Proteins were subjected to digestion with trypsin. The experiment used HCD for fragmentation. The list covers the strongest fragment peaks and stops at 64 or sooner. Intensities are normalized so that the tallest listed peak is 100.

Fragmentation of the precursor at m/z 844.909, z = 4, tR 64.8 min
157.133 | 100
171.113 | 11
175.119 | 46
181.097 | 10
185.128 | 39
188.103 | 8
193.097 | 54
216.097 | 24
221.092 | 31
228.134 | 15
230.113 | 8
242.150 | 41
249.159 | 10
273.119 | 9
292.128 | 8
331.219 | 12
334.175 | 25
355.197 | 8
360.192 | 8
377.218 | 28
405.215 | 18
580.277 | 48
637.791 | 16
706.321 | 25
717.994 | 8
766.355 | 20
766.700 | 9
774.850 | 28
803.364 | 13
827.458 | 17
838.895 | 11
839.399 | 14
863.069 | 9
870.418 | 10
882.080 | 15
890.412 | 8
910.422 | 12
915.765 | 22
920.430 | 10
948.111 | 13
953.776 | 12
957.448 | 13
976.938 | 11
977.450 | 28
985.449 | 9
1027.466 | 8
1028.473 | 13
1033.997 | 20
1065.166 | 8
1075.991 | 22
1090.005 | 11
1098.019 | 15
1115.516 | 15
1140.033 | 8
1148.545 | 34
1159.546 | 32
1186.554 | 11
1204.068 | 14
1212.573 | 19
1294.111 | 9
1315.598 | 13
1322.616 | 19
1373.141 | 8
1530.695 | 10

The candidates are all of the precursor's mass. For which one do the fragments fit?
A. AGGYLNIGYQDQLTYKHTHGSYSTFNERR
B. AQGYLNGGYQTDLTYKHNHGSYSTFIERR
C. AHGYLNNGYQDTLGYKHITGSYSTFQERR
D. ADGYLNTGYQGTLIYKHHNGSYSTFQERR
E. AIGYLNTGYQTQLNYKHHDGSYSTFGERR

E fits best. Tally of matched b and y ions: 4 for A, 2 for B, 2 for C, 2 for D and 24 for E.

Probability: 0.99
Peaks accounted for: [(175.119, "y1"), (331.219, "y2"), (1159.546, "y10"), (580.277, "y10++"), (637.791, "y11++"), (706.321, "y12++"), (774.850, "y13++"), (838.895, "y14++"), (920.430, "y15++"), (977.450, "y16++"), (1033.997, "y17++"), (1098.019, "y18++"), (1148.545, "y19++"), (1212.573, "y20++"), (1294.111, "y21++"), (863.069, "y21+++"), (1322.616, "y22++"), (882.080, "y22+++"), (1373.141, "y23++"), (915.765, "y23+++"), (953.776, "y24+++"), (185.128, "b2"), (242.150, "b3"), (405.215, "b4"), (1530.695, "y13-H2O"), (1140.033, "y19-NH3++"), (1204.068, "y20-NH3++"), (157.133, "a2"), (377.218, "a4"), (171.113, "internal IG"), (188.103, "internal NT-CO"), (193.097, "internal GY-CO"), (216.097, "internal NT"), (221.092, "internal GY"), (228.134, "internal LN"), (230.113, "internal QT"), (273.119, "internal NTG"), (292.128, "internal YQ"), (334.175, "internal IGY"), (839.399, "y14++ isotope")]